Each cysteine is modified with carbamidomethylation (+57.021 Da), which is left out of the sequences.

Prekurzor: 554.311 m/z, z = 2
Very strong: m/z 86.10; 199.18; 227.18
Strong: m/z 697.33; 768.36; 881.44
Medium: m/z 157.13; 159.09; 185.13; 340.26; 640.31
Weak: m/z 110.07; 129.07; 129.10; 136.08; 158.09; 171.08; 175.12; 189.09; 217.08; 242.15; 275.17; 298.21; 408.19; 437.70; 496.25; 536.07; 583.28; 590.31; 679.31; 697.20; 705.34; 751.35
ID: LIIAGGSAYSR
Estimated probability: 0.99
Alternatives: -
Modifications: none
Elemental formula: C49H82N14O15
Bond coverage: 7 of 10
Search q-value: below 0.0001
Source protein: Serine hydroxymethyltransferase (glyA, Q9A8J6)
Species: Caulobacter vibrioides
Precursor neutral mass: 1106.607 Da
Residues whose order the peaks leave open: A8-S10
Labelled peaks: 86.10 is immonium L/I, 129.07 is int. AG, 136.08 is immonium Y, 157.13 is int. IA-28, 158.09 is y(1)-17, 175.12 is y(1), 185.13 is int. IA, 199.18 is a(2), 227.18 is b(2), 242.15 is int. IAG, 298.21 is int. IIA, 340.26 is b(3), 408.19 is y(3)-17, 496.25 is y(4), 583.28 is y(5), 640.31 is y(6), 679.31 is y(7)-18, 697.33 is y(7), 768.36 is y(8), 881.44 is y(9)

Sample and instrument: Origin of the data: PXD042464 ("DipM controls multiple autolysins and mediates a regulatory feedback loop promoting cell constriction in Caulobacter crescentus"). Organism: Caulobacter vibrioides. The study maps protein interaction partners of the cell-division regulator DipM and its autolysin targets in Caulobacter crescentus by crosslinking co-immunoprecipitation and mass spectrometry. These runs belong to the SdpA-FLAG bait experiment, in which the FLAG-tagged lytic transglycosylase SdpA is compared with an untagged SdpA control strain. Experimental condition: strain: NA1000 derivative; material: cells; extract: anti-FLAG co-immunoprecipitation after formaldehyde crosslinking. Digestion enzyme: trypsin. Fragmentation: HCD; instrument: Q Exactive Plus.